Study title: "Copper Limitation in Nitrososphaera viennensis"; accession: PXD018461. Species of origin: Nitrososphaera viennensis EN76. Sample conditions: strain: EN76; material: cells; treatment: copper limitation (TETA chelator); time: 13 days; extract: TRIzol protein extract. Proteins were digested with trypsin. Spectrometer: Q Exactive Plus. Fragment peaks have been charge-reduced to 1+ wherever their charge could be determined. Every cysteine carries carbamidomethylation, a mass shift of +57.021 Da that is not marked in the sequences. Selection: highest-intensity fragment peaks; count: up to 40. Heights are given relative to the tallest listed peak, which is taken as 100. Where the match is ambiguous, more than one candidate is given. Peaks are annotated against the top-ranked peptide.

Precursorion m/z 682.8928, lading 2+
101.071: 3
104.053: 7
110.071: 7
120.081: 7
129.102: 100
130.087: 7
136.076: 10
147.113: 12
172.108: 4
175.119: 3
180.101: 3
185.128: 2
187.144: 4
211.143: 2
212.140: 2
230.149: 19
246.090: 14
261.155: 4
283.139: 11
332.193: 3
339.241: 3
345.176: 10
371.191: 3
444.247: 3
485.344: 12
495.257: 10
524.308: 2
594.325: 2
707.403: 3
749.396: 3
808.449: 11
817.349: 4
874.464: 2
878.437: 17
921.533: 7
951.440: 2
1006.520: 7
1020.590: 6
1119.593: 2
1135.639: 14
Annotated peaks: {"y1-H2O": 129.102, "y1-NH3": 130.087, "immonium Y": 136.076, "y1": 147.113, "b2-H2O": 212.140, "b2": 230.149, "y2": 261.155, "y3": 332.193, "b3": 345.176, "b4": 444.247, "y4": 495.257, "y5": 594.325, "y6": 707.403, "y7": 808.449, "y8": 921.533, "y9": 1020.590, "y10": 1135.639}
Likeliest peptide: TKDVLTLVYANK (prob. 99%)
Modified residues: none
Formula: C62H105N15O19
Calculated monoisotopic mass: 1363.7711 Da
Cleavages seen: 10 of 11
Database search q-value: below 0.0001
Protein match: phosphoribosyl-AMP cyclohydrolase (hisI, A0A060HLE3)
Residues: 27-38